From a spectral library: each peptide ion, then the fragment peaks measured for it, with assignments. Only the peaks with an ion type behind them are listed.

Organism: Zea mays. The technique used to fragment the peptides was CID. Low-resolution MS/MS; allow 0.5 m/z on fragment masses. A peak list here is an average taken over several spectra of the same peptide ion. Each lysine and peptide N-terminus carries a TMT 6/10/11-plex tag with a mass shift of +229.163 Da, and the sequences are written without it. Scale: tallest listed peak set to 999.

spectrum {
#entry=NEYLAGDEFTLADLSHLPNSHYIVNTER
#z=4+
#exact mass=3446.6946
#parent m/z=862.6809
m/z	相対強度	帰属
473.3	89	b2
618.4	263	y5
665.5	239	y11(2+)
713.5	79	y6-18
731.3	290	y6
790.5	139	y13(2+)
820.4	453	b5
821.6	141	b5+i
834.0	297	y14(2+)
894.5	248	y7
895.4	97	y7+i
900.7	102	y24(3+) or b22-18(3+)
906.9	312	b22(3+)
935.2	89	b15(2+)
948.3	495	y16(2+)
977.4	103	b24(3+)
983.9	999	y17(2+)
992.6	189	b7
993.5	88	b7+i
994.5	121	b16-18(2+)
1031.5	101	y8
1032.5	69	y8+i
1040.3	317	y18(2+)
1060.3	347	b17(2+)
1090.9	631	y19(2+)
1121.5	369	b8
1122.6	156	b8+i
1164.0	98	y20(2+)
1165.9	130	b19(2+)
1200.1	144	b20-18(2+)
1268.4	126	b9 or b21-18(2+)
1329.6	421	y11
1330.6	235	y11+i
}
Probability: 99%

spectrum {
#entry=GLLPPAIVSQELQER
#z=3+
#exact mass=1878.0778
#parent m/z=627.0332
m/z	相対強度	帰属
304.2	199	y2
414.2	85	y3-18
432.3	533	y3
433.3	78	y3+i
446.4	340	b7(2+)
495.7	638	b8(2+)
513.3	714	b3
514.5	77	b3+i
527.4	71	y4-18
530.4	80	b9-18(2+)
539.4	326	b9(2+)
545.4	383	y4
546.4	46	y4+i
551.4	60	y9(2+)
668.1	999	b11(2+)
674.4	306	y5
675.5	59	y5+i
724.3	561	b12(2+)
778.5	334	b6
779.5	99	b6+i
788.6	89	b13(2+)
802.4	191	y6
853.0	358	b14(2+)
872.5	88	y7-17
889.5	477	y7
890.5	107	y7+i
891.6	329	b7
892.7	72	b7+i
988.5	90	y8
989.5	50	y8+i
990.6	128	b8
991.6	45	b8+i
}
Probability: 99%

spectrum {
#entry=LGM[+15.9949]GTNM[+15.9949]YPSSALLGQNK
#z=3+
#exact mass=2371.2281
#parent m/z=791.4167
m/z	相対強度	帰属
376.3	181	y1
490.3	248	y2
601.4	55	y3-17
613.7	119	b9(2+) or y10-18(2+)
618.4	232	y3
619.4	39	y3+i
622.4	72	y10(2+)
657.4	219	y4-18 or b10(2+)
658.5	234	y4-17
675.4	622	y4
676.5	107	y4+i
691.8	50	b11-18(2+)
705.4	37	b5
727.4	638	b12-18(2+)
736.4	157	b12(2+)
849.5	999	b14(2+)
878.2	344	b15(2+)
901.6	57	y6
902.6	33	y6+i
933.2	43	b16-18(2+)
942.1	79	b16(2+)
966.4	134	b7
999.2	505	b17(2+)
1129.5	643	b8
1130.6	201	b8+i
1471.7	35	b12
}
Probability: 99%

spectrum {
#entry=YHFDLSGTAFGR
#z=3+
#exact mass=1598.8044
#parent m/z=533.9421
m/z	相対強度	帰属
379.3	39	y3
393.2	73	b1
394.3	20	b1+i
396.8	999	b4(2+)
450.3	87	y4
453.4	236	b5(2+) or y9-18(2+)
487.7	144	b6-18(2+)
496.8	135	b6(2+)
502.4	69	a2
551.4	61	y5
608.4	200	y6
677.4	88	b3
695.3	272	y7
696.4	86	y7+i
792.4	66	b4
808.5	109	y8
923.4	38	y9
924.6	18	y9+i
}
Probability: 99%

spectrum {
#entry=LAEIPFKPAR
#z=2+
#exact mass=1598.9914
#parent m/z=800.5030
m/z	相対強度	帰属
315.4	72	a1
343.3	289	b1 or y3
386.3	66	a2
414.4	215	b2
415.4	36	b2+i
515.4	118	a3
529.6	48	y7(2+)
543.4	909	b3
544.4	168	b3+i
628.4	66	a4
629.6	223	y9(2+) or b7(2+)
656.4	340	b4
657.5	104	b4+i
700.5	32	y4
713.7	105	b9(2+)
847.6	46	y5
900.6	57	b6
944.7	999	y6
945.6	406	y6+i
1040.8	37	y7-17
1057.7	373	y7
1058.8	133	y7+i
1186.7	115	y8
1187.7	66	y8+i
1257.8	408	y9
1258.9	156	y9+i
1425.8	62	b9
}
Probability: 99%

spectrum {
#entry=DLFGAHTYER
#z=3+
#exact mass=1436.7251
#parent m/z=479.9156
m/z	相対強度	帰属
175.2	171	y1
344.4	883	y5-18(2+)
353.4	269	y5(2+)
379.8	115	y6-18(2+)
426.8	152	b6-18(2+)
430.3	78	a2
436.0	227	b6(2+)
486.3	46	b7(2+)
550.3	121	y4-18
551.4	42	y4-18+i
568.2	999	y4
569.4	208	y4+i
605.4	191	b3
623.4	246	b9-18(2+)
632.3	306	b9(2+)
662.3	546	b4
663.5	124	b4+i
687.4	182	y5-18
705.4	344	y5
706.4	97	y5+i
733.5	859	b5
734.5	263	b5+i
833.4	66	y7
}
Probability: 99%